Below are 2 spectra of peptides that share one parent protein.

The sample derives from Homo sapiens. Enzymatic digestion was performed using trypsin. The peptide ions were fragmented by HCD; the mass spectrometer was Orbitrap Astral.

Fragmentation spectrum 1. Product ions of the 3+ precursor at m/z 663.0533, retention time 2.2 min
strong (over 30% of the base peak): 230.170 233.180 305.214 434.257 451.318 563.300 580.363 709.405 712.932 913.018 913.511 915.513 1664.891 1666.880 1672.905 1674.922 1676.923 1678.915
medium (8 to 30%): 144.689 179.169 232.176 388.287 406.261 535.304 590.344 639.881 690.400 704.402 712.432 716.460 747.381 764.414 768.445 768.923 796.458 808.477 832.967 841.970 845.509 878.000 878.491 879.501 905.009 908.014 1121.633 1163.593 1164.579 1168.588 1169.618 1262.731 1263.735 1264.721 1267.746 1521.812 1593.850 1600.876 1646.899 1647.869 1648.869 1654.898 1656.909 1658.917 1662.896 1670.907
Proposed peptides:
1. [+304.2071]-EEPSK[+304.2071]VEEK[+304.2071], 0.99
Fragment ions: y1 +K[+304.2071] 451.318, y2 +E 580.363, y3 +E 709.405, y4 +V 808.477, y7²⁺ +PSK[+304.2071] 712.932, b1 +[+304.2071]-E 434.257, b2 +E 563.300, b4 +PS 747.381, b5²⁺ +K[+304.2071] 590.344, b6²⁺ +V 639.881, b7²⁺ +E 704.402, b8²⁺ +E 768.923, y8-H2O²⁺ 768.445, a1 406.261, a2 535.304, PSK[+304.2071]V internal 716.460, PSK[+304.2071]VE internal 845.509, intact tag 305.214

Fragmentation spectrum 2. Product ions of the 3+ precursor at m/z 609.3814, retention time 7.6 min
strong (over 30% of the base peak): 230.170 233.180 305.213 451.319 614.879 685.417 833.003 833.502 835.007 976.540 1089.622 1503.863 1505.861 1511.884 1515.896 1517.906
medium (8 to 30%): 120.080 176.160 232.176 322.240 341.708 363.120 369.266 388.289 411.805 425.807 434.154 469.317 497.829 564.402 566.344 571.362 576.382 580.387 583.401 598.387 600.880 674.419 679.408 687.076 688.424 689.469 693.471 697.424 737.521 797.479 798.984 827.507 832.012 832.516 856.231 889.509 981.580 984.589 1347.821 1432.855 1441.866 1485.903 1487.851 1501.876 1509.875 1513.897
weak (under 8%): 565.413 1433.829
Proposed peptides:
1. [+304.2071]-K[+304.2071]LSGFSFK[+304.2071], 0.99
Fragment ions: y1 +K[+304.2071] 451.319, y2 +F 598.387, y3 +S 685.417, y5 +GF 889.509, y6 +S 976.540, y7 +L 1089.622, b1 +[+304.2071]-K[+304.2071] 737.521, b1²⁺ 369.266, b2²⁺ +L 425.807, b3²⁺ +S 469.317, b4²⁺ +G 497.829, b5²⁺ +F 571.362, b6²⁺ +S 614.879, b7-H2O²⁺ 679.408, F immonium 120.080, intact tag 305.213

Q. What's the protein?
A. Myristoylated alanine-rich C-kinase substrate (MARCKS, P29966).

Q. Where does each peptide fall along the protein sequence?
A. KLSGFSFK (165-172), EEPSKVEEK (259-267).

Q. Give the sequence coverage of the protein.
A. 17 of 332 amino acid residues (5%).